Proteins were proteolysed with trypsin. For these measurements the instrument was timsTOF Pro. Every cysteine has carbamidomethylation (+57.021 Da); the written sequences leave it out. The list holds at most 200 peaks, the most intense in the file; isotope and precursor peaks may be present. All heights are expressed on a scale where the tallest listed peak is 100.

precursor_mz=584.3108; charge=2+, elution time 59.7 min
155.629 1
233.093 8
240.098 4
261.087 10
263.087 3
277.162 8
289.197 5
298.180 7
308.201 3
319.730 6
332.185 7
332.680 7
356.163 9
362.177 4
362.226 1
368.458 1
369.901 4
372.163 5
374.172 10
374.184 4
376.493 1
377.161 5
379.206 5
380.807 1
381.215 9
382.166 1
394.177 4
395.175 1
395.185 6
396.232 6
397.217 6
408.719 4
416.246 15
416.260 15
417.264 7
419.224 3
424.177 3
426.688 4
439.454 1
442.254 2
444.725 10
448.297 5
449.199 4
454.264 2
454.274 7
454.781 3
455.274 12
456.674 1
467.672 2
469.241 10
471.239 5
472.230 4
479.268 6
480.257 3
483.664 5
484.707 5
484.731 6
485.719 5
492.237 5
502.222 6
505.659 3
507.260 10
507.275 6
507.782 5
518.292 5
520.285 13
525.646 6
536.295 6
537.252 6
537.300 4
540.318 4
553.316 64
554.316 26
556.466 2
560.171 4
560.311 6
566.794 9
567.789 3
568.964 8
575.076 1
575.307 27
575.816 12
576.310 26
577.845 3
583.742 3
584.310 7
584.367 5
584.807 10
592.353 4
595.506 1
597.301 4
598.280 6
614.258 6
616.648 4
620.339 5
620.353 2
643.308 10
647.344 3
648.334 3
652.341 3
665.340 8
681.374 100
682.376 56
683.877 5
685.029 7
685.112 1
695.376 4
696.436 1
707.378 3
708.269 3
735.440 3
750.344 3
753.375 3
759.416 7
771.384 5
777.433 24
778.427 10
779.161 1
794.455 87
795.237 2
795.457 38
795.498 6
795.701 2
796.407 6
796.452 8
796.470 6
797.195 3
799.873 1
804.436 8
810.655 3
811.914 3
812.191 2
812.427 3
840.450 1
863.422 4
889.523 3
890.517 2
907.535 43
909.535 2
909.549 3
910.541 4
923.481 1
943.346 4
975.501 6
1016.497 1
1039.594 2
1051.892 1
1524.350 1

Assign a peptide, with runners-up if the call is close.
EMLLQHQIR
Assignment confidence: near certain, 99%

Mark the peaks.
y3	416.26
y4	553.32
y4++	277.16
y5	681.37
y6	794.46
y7	907.54
y7++	454.27
b2	261.09
b3	374.17
y4-NH3	536.30
y5-NH3++	332.68
y6-NH3	777.43
b3-H2O	356.16
b4-H2O	469.24
b5-H2O	597.30
b5-NH3	598.28
b8-H2O	975.50
a2	233.09
precursor-H2O++	575.31
precursor++	584.31
LQH internal	379.21
QHQ internal	394.18
LQHQ internal	507.26
y3 M+1	417.26
y4-NH3 M+1	537.30
y4 M+1	554.32
precursor++ M+1	584.81
y5 M+1	682.38
y6 M+1	795.46

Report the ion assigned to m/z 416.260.
The peak at m/z 416.260 belongs to y3, i.e. the last 3 residues (QIR), charge 1+.

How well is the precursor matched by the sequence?
Since the calculated m/z is 584.3188, the error works out to -13.7 ppm.

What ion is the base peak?
The peak at m/z 681.374 belongs to y5, i.e. the last 5 residues (QHQIR), charge 1+.